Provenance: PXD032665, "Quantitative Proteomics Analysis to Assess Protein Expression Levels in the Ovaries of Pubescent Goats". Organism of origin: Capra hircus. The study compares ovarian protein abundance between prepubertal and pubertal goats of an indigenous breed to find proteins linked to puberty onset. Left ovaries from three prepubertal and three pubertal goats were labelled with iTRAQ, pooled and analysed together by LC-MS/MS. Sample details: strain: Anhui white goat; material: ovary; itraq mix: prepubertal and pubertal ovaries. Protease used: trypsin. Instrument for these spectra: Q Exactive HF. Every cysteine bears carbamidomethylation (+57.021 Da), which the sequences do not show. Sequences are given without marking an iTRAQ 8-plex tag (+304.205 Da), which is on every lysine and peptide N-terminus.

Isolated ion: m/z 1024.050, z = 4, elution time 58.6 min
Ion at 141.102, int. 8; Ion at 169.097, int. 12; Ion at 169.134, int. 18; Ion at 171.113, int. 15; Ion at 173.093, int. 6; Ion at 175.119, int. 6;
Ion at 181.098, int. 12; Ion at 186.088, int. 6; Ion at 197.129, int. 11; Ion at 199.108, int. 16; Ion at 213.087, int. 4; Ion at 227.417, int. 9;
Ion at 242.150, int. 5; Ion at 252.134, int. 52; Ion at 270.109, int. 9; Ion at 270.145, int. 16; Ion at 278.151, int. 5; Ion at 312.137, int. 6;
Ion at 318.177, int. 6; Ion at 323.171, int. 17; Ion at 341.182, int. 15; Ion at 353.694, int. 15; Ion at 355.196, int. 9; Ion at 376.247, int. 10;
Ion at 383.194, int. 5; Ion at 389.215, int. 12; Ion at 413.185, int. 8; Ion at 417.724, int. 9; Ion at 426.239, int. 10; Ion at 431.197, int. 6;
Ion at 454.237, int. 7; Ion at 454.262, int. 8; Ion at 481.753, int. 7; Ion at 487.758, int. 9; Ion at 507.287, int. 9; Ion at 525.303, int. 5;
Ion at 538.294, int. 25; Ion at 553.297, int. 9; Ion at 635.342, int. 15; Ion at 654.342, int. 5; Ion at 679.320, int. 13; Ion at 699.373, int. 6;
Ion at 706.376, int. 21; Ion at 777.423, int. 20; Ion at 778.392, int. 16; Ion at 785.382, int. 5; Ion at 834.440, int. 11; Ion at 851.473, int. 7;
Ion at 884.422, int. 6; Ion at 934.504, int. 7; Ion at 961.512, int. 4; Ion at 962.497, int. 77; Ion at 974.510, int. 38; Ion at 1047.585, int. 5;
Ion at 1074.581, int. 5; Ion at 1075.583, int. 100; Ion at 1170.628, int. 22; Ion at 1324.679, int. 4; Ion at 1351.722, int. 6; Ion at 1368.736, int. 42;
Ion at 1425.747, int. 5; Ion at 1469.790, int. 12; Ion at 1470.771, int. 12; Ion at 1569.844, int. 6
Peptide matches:
1. AMQAAGQIPATALLPTMTPDGLAVTPTPVPVVGSQMTR: 0.90
Mods: only the fixed ones
Chemical formula: C172[13C]7H302N47[15N]O54S3
Monoisotopic mass: 4092.1728 Da
Matched intensity: 76%
Bond coverage: 16 of 37
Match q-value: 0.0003
Annotated peaks:
Ion at 141.102, int. 8 <internal PA-CO>; Ion at 169.097, int. 12 <internal PA>; Ion at 169.134, int. 18 <internal PV-CO>; Ion at 171.113, int. 15 <internal GL>; Ion at 173.093, int. 6 <internal AT>; Ion at 175.119, int. 6 <y1>;
Ion at 181.098, int. 12 <internal PT-H2O>; Ion at 186.088, int. 6 <internal GQ>; Ion at 197.129, int. 11 <internal PV>; Ion at 199.108, int. 16 <internal PT>; Ion at 213.087, int. 4 <internal PD>; Ion at 227.417, int. 9 <?>;
Ion at 242.150, int. 5 <internal QI>; Ion at 252.134, int. 52 <internal PAT-H2O>; Ion at 270.109, int. 9 <internal PDG>; Ion at 270.145, int. 16 <internal PAT>; Ion at 278.151, int. 5 <?>; Ion at 312.137, int. 6 <?>;
Ion at 318.177, int. 6 <?>; Ion at 323.171, int. 17 <?>; Ion at 341.182, int. 15 <internal PATA>; Ion at 353.694, int. 15 <?>; Ion at 355.196, int. 9 <?>; Ion at 376.247, int. 10 <b1>;
Ion at 383.194, int. 5 <internal PDGL>; Ion at 389.215, int. 12 <?>; Ion at 413.185, int. 8 <?>; Ion at 417.724, int. 9 <?>; Ion at 426.239, int. 10 <?>; Ion at 431.197, int. 6 <internal PTMT>;
Ion at 454.237, int. 7 <?>; Ion at 454.262, int. 8 <internal PATAL>; Ion at 481.753, int. 7 <?>; Ion at 487.758, int. 9 <y9++>; Ion at 507.287, int. 9 <b2>; Ion at 525.303, int. 5 <?>;
Ion at 538.294, int. 25 <?>; Ion at 553.297, int. 9 <internal PDGLAV>; Ion at 635.342, int. 15 <b3>; Ion at 654.342, int. 5 <?>; Ion at 679.320, int. 13 <y6>; Ion at 699.373, int. 6 <?>;
Ion at 706.376, int. 21 <b4>; Ion at 777.423, int. 20 <b5>; Ion at 778.392, int. 16 <y7>; Ion at 785.382, int. 5 <?>; Ion at 834.440, int. 11 <b6>; Ion at 851.473, int. 7 <?>;
Ion at 884.422, int. 6 <?>; Ion at 934.504, int. 7 <a7>; Ion at 961.512, int. 4 <?>; Ion at 962.497, int. 77 <b7>; Ion at 974.510, int. 38 <y9>; Ion at 1047.585, int. 5 <a8>;
Ion at 1074.581, int. 5 <?>; Ion at 1075.583, int. 100 <b8>; Ion at 1170.628, int. 22 <y11>; Ion at 1324.679, int. 4 <?>; Ion at 1351.722, int. 6 <y13-NH3>; Ion at 1368.736, int. 42 <y13>;
Ion at 1425.747, int. 5 <y28++>; Ion at 1469.790, int. 12 <y14>; Ion at 1470.771, int. 12 <?>; Ion at 1569.844, int. 6 <?>